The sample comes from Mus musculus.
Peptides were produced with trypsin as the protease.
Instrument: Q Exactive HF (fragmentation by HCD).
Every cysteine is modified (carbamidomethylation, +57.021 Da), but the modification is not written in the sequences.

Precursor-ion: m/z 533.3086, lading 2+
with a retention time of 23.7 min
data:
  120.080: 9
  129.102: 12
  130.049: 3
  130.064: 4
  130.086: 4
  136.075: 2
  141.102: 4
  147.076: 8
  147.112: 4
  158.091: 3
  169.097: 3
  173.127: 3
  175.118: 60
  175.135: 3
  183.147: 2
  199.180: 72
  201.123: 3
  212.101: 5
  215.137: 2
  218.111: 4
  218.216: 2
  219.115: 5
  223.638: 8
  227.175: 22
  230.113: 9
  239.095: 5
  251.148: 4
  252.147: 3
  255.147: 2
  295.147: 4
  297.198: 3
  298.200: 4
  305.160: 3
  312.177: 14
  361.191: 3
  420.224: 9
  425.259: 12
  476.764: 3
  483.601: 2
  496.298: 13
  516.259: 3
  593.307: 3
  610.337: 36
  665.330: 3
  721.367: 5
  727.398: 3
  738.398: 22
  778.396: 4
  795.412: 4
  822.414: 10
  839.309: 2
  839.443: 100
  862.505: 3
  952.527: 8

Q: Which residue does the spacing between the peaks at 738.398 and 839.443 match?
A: The gap is 101.045, which matches threonine (T), residue mass 101.048.

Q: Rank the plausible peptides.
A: IITQNALHR
Certainty: 99%

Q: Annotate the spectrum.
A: y1+ = 175.12; y2+ = 312.18; y3+ = 425.26; y4+ = 496.30; y5+ = 610.34; y6+ = 738.40; y7+ = 839.44; y7++ = 420.22; y8+ = 952.53; y8++ = 476.76; b2+ = 227.18; y1-NH3+ = 158.09; y2-NH3+ = 295.15; y5-NH3+ = 593.31; y6-NH3+ = 721.37; y6-NH3++ = 361.19; y7-NH3+ = 822.41; a2+ = 199.18; int TQ-H2O = 212.10; int IT = 215.14; int TQ = 230.11; int LH = 251.15

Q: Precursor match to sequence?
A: -6.0 ppm, based on a calculated m/z of 533.3118.

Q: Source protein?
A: Sodium channel modifier 1 (Scnm1, Q8K136), residues 111 to 119.

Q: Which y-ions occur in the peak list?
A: y1, y2, y3, y4, y5, y6, y7 and y8.

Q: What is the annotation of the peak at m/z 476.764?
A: m/z 476.764 corresponds to y8++, i.e. the last 8 residues (ITQNALHR), charge 2+.